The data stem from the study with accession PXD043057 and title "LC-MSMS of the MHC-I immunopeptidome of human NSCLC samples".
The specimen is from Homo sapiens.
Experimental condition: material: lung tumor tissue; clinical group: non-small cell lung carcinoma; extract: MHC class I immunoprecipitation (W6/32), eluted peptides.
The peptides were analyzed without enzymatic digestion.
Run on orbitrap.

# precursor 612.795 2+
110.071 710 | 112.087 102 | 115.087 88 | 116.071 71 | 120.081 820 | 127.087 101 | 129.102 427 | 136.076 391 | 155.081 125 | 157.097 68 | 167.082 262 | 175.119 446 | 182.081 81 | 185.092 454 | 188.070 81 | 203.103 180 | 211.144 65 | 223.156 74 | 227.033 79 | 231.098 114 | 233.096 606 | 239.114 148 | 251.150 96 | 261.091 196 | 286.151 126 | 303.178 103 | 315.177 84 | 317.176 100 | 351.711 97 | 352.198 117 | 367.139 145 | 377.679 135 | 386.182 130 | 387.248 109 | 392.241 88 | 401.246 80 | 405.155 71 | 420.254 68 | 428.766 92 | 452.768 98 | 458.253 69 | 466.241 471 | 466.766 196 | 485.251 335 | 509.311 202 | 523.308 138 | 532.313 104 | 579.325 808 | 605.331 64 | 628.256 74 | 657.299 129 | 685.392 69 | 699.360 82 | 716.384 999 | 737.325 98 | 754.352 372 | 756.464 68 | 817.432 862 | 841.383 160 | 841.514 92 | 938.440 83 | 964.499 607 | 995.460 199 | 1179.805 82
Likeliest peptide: EMFTHLYQR
Chance of being right: 99%
Modifications: none
Chemical formula: C55H81N15O15S
Calculated mass: 1223.5757 Da
Bond coverage: 7 of 8
From protein: Ribosomal protein S6 kinase alpha-4 (RPS6KA4, O75676)
Observed mass: 1223.575 Da
Order taken from the database: E1-M2
Assignments:
H immonium: 110.07
R-17 immonium: 112.09
F immonium: 120.08
Y immonium: 136.08
y1: 175.12
int HL-28: 223.16
a2: 233.10
int TH: 239.11
int HL: 251.15
b2: 261.09
y2-17: 286.15
y2: 303.18
int THL: 352.20
int FTH: 386.18
y3: 466.24
y4: 579.33
b5-18: 628.26
y5-17: 699.36
y5: 716.38
y6: 817.43
y7: 964.50
Further peaks fit a co-eluting peptide: TEGPSPGDFRY [z=2] - y1 182.08, b2 231.10, y3 485.25, y5 657.30, y6 754.35, y7 841.38, y8 938.44, y9 995.46